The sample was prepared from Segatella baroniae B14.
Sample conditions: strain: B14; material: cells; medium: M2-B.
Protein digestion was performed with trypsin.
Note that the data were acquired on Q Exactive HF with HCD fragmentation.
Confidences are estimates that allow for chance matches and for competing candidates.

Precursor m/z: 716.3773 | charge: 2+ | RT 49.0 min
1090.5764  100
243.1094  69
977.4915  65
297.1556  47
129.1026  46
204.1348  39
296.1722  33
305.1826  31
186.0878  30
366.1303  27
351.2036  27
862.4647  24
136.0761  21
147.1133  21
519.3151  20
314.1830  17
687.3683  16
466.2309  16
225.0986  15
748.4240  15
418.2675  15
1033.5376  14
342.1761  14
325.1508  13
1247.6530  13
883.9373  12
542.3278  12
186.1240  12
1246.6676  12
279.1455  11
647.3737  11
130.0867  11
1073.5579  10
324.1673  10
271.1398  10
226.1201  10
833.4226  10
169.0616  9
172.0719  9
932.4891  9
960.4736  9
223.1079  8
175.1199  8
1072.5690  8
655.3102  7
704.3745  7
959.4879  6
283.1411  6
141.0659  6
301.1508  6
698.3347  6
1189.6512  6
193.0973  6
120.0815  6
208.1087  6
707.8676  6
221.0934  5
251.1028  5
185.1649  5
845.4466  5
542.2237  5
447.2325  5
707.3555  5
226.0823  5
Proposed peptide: ANGVLDNTQTLTGK
Match confidence: confident, 99%
Precursor mass error: +2.5 ppm
Share of listed intensity explained: 63%
Bond coverage: 12 of 13
Taxon: Segatella baroniae
Order not shown by the fragments: A1-N2
Assigned peaks: 147.1133 is y1+ +K; 204.1348 is y2+ +G; 305.1826 is y3+ +T; 418.2675 is y4+ +L; 519.3151 is y5+ +T; 647.3737 is y6+ +Q; 748.4240 is y7+ +T; 862.4647 is y8+ +N; 977.4915 is y9+ +D; 1090.5764 is y10+ +L; 1189.6512 is y11+ +V; 1246.6676 is y12+ +G; 186.0878 is b2+ +AN; 243.1094 is b3+ +G; 342.1761 is b4+ +V; 129.1026 is y1-H2O+; 130.0867 is y1-NH3+; 845.4466 is y8-NH3+; 959.4879 is y9-H2O+; 960.4736 is y9-NH3+; 1072.5690 is y10-H2O+; 1073.5579 is y10-NH3+; 169.0616 is b2-NH3+; 225.0986 is b3-H2O+; 226.0823 is b3-NH3+; 324.1673 is b4-H2O+; 325.1508 is b4-NH3+; 314.1830 is a4+; 707.8676 is prec-NH3++; 172.0719 is int. NG; 271.1398 is int. NGV
Looks chimeric with: GKDVTVEGINAAMK/2 at m/z 716.88, with 186.1240 is b2+; 301.1508 is b3+; 704.3745 is y7+; 833.4226 is y8+; 932.4891 is y9+; 1033.5376 is y10+